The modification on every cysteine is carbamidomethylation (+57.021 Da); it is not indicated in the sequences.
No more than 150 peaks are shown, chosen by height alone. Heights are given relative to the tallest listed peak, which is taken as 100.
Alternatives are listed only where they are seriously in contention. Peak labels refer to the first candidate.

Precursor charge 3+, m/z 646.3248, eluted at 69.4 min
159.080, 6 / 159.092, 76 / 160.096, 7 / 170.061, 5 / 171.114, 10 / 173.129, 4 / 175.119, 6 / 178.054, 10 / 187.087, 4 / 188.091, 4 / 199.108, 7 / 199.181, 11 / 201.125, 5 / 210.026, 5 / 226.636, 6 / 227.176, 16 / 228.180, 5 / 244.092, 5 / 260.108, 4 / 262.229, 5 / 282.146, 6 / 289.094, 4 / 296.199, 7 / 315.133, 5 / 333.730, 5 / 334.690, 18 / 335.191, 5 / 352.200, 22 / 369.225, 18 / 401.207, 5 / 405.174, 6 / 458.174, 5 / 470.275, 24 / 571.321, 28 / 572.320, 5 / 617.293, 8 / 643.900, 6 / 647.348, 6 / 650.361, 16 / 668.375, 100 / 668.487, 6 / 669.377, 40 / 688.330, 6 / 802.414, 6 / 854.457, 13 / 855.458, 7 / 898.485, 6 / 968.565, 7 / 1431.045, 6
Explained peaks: 175.119 y1 +R, 369.225 y3 +PP, 470.275 y4 +T, 571.321 y5 +T, 668.375 y6 +P, 334.690 y6^2+, 854.457 y7 +W, 201.125 b2 +IS, 352.200 y3-NH3, 226.636 y4-H2O^2+, 650.361 y6-H2O, 296.199 b3-H2O, 173.129 a2, 171.114 int PT-CO, 199.108 int PT, 260.108 int MQ, 159.092 imm W, 160.096 imm W isotope, 335.191 y6^2+ isotope, 572.320 y5 isotope, 669.377 y6 isotope, 855.458 y7 isotope
Putative peptide: ISLMQEFSFWPTTPPR (confidence 0.90)
Modifications: none; Molecular formula: C91H133N21O24S; Calculated mass: 1935.9553 Da; Precursor error: -1.4 ppm; Backbone bonds with an ion: 7 of 15; Protein match: NIPSNAP domain-containing protein (FUG_LOCUS392053, A0A2H3GL25); Position in protein: 234-249

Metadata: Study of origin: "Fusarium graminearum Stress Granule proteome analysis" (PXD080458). Sample species: Fusarium graminearum. Conditions of this sample: extract: stress granule-enriched fraction. Proteins were digested with trypsin. Note that the instrument was Q Exactive.